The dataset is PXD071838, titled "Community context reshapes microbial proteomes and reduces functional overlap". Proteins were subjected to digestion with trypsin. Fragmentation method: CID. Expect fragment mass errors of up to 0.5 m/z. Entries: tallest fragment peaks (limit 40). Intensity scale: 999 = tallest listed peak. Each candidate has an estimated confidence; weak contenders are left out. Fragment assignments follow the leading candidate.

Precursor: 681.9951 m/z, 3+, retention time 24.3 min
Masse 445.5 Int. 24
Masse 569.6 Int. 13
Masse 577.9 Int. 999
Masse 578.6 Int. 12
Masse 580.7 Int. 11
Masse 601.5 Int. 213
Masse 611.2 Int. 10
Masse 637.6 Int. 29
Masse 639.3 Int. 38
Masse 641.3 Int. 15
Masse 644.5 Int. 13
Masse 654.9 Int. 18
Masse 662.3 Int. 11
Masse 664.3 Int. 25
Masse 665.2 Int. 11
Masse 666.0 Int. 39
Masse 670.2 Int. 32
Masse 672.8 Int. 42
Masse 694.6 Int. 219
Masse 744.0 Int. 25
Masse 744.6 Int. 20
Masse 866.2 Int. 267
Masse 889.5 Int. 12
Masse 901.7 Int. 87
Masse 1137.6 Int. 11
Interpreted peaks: 445.5 (y9^2), 637.6 (y14^2), 666.0 (y15^2), 694.6 (y16^2), 744.0 (y17^2), 866.2 (y19^2), 577.9 (y19^3), 901.7 (y20^2), 601.5 (y20^3)
Candidates: {"EIAPM(+15.99)VGGGGGGRPNM(+15.99)AQAGGK": 0.90}
PTMs: oxidation on M5 and oxidation on M16
Formula: C82H138N28O29S2
Monoisotopic mass: 2042.9626 Da
Mass error: +0.4 ppm
Intensity explained: 87%
Backbone bonds with an ion: 7 of 21
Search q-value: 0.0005
Protein: Alanine--tRNA ligase (alaS, A0A1M5ZIY5)
Species: Butyrivibrio fibrisolvens
Measured neutral mass: 2042.963 Da
Residues whose order the peaks leave open: E1-I2, P4-M5, G9-R13, P14-K22